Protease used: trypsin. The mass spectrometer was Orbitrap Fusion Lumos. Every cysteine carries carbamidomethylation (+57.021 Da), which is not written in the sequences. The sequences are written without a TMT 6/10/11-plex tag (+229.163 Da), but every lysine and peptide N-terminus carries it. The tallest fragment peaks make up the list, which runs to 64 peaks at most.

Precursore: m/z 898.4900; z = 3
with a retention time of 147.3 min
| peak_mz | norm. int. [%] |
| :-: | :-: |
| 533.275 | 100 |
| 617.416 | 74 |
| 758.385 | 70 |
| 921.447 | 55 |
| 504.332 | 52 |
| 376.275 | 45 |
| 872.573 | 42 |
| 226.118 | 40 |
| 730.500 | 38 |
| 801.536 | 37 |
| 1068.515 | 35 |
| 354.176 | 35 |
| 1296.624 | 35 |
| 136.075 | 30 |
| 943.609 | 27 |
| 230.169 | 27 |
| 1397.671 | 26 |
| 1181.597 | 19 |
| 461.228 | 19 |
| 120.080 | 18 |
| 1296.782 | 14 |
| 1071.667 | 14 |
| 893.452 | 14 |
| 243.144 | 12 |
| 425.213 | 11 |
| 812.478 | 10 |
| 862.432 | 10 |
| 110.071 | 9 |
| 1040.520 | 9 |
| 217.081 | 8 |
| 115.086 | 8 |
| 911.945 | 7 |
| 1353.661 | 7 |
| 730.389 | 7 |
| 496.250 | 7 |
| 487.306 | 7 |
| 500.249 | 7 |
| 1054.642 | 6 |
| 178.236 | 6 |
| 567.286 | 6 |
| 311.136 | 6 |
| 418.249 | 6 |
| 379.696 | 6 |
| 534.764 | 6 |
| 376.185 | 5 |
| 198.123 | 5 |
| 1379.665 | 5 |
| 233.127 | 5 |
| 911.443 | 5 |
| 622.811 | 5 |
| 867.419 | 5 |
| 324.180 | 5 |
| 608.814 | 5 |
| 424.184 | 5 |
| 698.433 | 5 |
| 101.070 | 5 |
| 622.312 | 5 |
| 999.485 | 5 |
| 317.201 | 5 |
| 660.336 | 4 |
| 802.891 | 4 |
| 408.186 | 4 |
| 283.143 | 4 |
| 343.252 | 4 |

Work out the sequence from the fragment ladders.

The 3+ precursor at m/z 898.4900 corresponds to a neutral mass of 2692.448 Da.

From a start of water plus a proton (19.018), the y ions read from the C-terminal end:
y1 376.275: +357.257 = K(+229.16)
y2 504.332: +128.057 = Q
y3 617.416: +113.084 = L/I
y4 730.500: +113.084 = L/I
y5 801.536: +71.036 = A
y6 872.573: +71.037 = A
y7 943.609: +71.036 = A
y8 1071.667: +128.058 = Q
y10 1296.782: +225.115 = a gap (could be P + Q, in either order)
How far from the last y ion to MH+? 1396.67 = a gap that this step does not resolve

b ladder as read from the N-terminus, with a proton (1.007) as the base:
b1 317.201: +316.194 = S with the terminal +229.16
b2 418.249: +101.048 = T
b3 533.275: +115.026 = D
b5 758.385: +225.110 = a gap (could be P + Q, in either order)
b6 921.447: +163.062 = Y
b7 1068.515: +147.068 = F
b8 1181.597: +113.082 = L/I
b9 1296.624: +115.027 = D
b10 1397.671: +101.047 = T

The steps fix STD<225.110>YFLDT<225.115>QAAALLQK, where a mass stands for residues that they leave open. Read L as L or I.

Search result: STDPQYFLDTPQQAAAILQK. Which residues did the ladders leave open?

PQ weighs 225.111, for the gap of 225.110.
PQ weighs 225.111, for the gap of 225.115.
Peptide mass: 2692.448 Da (calculated).

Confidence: high, 99%
Fragment matches: 376.28 -> y1, 504.33 -> y2, 617.42 -> y3, 730.50 -> y4, 801.54 -> y5, 872.57 -> y6, 943.61 -> y7, 1071.67 -> y8, 1296.78 -> y10, 317.20 -> b1, 418.25 -> b2, 533.28 -> b3, 758.39 -> b5, 921.45 -> b6, 1068.52 -> b7, 1181.60 -> b8, 1296.62 -> b9, 1397.67 -> b10, 487.31 -> y2-NH3, 1054.64 -> y8-NH3, 1379.67 -> b10-H2O, 730.39 -> a5, 893.45 -> a6, 1040.52 -> a7, 198.12 -> int(PQ-CO), 217.08 -> int(TD), 226.12 -> int(PQ), 283.14 -> int(YF-CO), 311.14 -> int(YF), 354.18 -> int(PQQ), 376.19 -> int(FLD), 425.21 -> int(PQQA), 496.25 -> int(PQQAA), 567.29 -> int(PQQAAA), 101.07 -> imm(Q), 120.08 -> imm(F), 136.08 -> imm(Y), 230.17 -> cleaved tag